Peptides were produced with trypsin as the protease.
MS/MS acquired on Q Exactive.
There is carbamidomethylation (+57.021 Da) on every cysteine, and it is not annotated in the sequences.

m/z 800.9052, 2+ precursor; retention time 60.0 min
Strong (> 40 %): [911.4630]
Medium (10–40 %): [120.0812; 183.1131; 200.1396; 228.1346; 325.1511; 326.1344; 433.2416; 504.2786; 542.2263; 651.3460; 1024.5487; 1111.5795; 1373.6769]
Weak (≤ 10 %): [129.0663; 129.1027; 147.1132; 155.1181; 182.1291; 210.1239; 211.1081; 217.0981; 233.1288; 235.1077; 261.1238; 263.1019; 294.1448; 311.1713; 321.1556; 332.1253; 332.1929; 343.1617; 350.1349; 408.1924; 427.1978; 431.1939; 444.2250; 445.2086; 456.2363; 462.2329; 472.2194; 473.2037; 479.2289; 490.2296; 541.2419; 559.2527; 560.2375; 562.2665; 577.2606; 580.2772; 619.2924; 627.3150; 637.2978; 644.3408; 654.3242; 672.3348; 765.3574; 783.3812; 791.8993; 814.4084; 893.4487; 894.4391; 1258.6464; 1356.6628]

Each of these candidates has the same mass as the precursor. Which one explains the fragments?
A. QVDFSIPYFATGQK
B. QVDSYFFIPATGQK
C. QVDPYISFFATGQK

A, sequence QVDFSIPYFATGQK.

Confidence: high, 99%
Annotated peaks: 120.08 [Imm-F], 129.10 [y1-H2O], 147.11 [y1], 200.14 [a2], 210.12 [b2-H2O], 211.11 [b2-NH3], 217.10 [internal FS-H2O], 228.13 [b2], 233.13 [internal PY-CO], 235.11 [internal FS], 261.12 [internal PY], 263.10 [internal DF], 325.15 [b3-H2O], 326.13 [b3-NH3], 332.13 [internal DFS-H2O], 332.19 [y3], 343.16 [b3], 350.13 [internal DFS], 408.19 [internal PYF], 433.24 [y4], 456.24 [y8^2+], 462.23 [a4], 472.22 [b4-H2O], 473.20 [b4-NH3], 479.23 [internal PYFA], 490.23 [b4], 504.28 [y5], 559.25 [b5-H2O], 560.24 [b5-NH3], 577.26 [b5], 580.28 [internal PYFAT], 637.30 [internal PYFATG], 651.35 [y6], 672.33 [b6-H2O], 791.90 [prec-H2O^2+], 814.41 [y7], 893.45 [y8-H2O], 894.44 [y8-NH3], 911.46 [y8], 1024.55 [y9], 1111.58 [y10], 1258.65 [y11], 1373.68 [y12]